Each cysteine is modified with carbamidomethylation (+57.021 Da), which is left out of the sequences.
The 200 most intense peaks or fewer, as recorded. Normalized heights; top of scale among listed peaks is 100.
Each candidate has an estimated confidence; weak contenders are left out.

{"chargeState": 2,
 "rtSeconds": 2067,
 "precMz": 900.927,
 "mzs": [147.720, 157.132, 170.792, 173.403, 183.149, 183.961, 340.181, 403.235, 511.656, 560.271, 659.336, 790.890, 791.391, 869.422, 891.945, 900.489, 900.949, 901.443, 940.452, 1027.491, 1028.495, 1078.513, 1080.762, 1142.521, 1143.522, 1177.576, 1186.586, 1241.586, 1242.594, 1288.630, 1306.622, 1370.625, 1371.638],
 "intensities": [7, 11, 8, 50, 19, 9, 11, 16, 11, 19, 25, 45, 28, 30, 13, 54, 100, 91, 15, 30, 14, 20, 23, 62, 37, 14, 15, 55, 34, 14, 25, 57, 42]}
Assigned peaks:
m/z 869.42: y_7
m/z 940.45: y_8
m/z 1027.49: y_9
m/z 1142.52: y_10
m/z 1241.59: y_11
m/z 1370.63: y_12
m/z 790.89: y_14^2+
m/z 560.27: b_5
m/z 659.34: b_6
m/z 1078.51: y_10-CH4SO
m/z 1306.62: y_12-CH4SO
m/z 791.39: y_14^2+ isotope
m/z 1028.50: y_9 isotope
m/z 1143.52: y_10 isotope
m/z 1242.59: y_11 isotope
m/z 1371.64: y_12 isotope
Proposed peptides:
- YGPIEVDSASM[+15.9949]IEFAR (prob. 90%)
Mods: oxidation on M11; Molecular formula: C79H121N19O27S; Theoretical neutral mass: 1799.8400 Da; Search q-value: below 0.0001; Protein's organism: Ferrimicrobium acidiphilum

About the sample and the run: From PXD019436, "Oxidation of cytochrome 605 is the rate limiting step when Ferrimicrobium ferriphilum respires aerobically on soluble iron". This one is from Ferrimicrobium acidiphilum DSM 19497. Sample details: strain: DSM 19497; material: cells. The peptides come from proteins digested with trypsin. The measurements used Orbitrap Fusion as the mass spectrometer and HCD for fragmentation.